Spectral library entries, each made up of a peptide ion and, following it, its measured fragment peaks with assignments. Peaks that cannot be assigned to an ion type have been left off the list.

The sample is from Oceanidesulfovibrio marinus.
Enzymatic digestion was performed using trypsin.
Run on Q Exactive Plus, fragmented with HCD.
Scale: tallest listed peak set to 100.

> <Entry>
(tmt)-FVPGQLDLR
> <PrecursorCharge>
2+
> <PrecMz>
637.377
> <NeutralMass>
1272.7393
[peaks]
• 158.09 / 3 y1-NH3
• 175.12 / 23 y1
• 230.17 / 44 whole tag
• 271.18 / 5 y2-NH3
• 283.14 / 3 PGQ internal
• 288.20 / 100 y2
• 349.24 / 6 a1
• 377.24 / 26 b1
• 448.31 / 8 a2
• 476.31 / 34 b2
• 511.25 / 5 PGQLD internal
• 758.44 / 6 b5
• 798.45 / 16 y7
• 986.55 / 24 b7
• 1099.64 / 2 b8
Confidence: 0.98